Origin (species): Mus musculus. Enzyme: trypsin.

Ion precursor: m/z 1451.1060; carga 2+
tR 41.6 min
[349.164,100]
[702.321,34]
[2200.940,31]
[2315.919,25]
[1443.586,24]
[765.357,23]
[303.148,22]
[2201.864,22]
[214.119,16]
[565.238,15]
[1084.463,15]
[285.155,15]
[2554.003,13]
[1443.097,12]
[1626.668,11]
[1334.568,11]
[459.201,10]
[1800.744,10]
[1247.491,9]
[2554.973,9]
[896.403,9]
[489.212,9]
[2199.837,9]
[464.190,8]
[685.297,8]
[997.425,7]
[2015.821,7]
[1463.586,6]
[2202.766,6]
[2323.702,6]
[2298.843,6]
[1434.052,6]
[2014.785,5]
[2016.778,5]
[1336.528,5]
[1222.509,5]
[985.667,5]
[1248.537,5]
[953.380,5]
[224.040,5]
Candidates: {"NVAC[Propionamide]KN[Deamidated]GQTNC[Propionamide]YQSYSTMSITDC[Propionamide]R": "75%", "NVAC[Propionamide]KNGQTNC[Propionamide]YQ[Deamidated]SYSTMSITDC[Propionamide]R": "10%"}
Precursor neutral mass: 2900.197 Da
Peak identities, taking the likeliest candidate: 349.164 is y2, 464.190 is y3, 565.238 is y4, 765.357 is y6, 896.403 is y7, 1084.463 is y9, 1334.568 is y11, 214.119 is b2, 285.155 is b3, 459.201 is b4, 702.321 is b6, 685.297 is b6-17, 1800.744 is b15-17, 303.148 is C[Propionamide]K internal, 489.212 is AC[Propionamide]KN[Deamidated] internal